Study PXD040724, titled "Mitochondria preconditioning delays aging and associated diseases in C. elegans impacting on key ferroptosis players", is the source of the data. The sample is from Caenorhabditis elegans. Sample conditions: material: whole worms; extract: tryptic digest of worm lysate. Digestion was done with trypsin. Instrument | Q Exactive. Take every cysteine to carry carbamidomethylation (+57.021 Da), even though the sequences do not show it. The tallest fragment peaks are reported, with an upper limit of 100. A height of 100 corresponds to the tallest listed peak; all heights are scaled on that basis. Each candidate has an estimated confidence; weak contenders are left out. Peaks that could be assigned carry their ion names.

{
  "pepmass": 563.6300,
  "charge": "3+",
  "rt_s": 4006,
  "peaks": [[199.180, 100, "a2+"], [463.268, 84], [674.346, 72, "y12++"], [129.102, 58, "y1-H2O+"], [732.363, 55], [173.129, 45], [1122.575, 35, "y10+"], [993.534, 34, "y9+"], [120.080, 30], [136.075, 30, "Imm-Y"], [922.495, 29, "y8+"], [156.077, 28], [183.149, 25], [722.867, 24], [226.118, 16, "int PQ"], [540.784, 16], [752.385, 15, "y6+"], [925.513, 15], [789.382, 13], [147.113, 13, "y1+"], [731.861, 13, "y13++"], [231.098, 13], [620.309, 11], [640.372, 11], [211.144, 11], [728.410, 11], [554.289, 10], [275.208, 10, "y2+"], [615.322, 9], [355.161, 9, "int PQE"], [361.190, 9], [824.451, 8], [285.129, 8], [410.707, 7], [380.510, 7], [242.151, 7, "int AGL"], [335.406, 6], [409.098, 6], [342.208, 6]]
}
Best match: LIDPQEAGLADQYKK (99%)
Modified residues: none; Elemental formula: C75H121N19O25; Matched intensity: 49%; Backbone bonds with an ion: 8 of 14; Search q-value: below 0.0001; From protein: J domain-containing protein (dnj-29, Q9U1V9); Protein's organism: Caenorhabditis elegans; Observed mass: 1687.868 Da; Order not fixed by the main ion series: P4-Q5, G8-L9, A10-Y13